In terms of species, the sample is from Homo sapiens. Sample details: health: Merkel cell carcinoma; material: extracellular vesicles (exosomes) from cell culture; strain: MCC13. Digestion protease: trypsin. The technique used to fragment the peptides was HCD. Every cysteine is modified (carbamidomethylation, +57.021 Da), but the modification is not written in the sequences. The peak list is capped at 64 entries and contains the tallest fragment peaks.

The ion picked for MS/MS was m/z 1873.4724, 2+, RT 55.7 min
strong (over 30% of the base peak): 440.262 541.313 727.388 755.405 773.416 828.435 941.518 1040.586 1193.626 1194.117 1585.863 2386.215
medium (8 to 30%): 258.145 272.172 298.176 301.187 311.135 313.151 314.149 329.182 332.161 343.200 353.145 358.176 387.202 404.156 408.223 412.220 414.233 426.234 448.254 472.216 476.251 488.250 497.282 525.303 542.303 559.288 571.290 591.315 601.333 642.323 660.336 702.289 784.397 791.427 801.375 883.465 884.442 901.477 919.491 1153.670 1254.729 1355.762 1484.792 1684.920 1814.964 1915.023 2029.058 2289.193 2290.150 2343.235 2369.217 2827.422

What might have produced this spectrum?
ATGVFTTLQPGSSIPPYNTEVTETTIVITWTPAPR (secure)

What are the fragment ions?
y2 272.172
y4 440.262
y5 541.313
y6 727.388
y7 828.435
y8 941.518
y9 1040.586
y10 1153.670
y11 1254.729
y12 1355.762
y13 1484.792
y14 1585.863
y15 1684.920
y17 1915.023
y18 2029.058
y20 2289.193
y21 2386.215
y21^2+ 1193.626
y26 2827.422
b4 329.182
b5 476.251
b8 791.427
b9 919.491
y21-NH3 2369.217
b6-H2O 559.288
b7-H2O 660.336
b8-H2O 773.416
b9-H2O 901.477
a4 301.187
a5 448.254
internal TGV 258.145
internal SIP 298.176
internal TLQ 343.200
internal PPY 358.176
internal PPYN 472.216
y21^2+ isotope 1194.117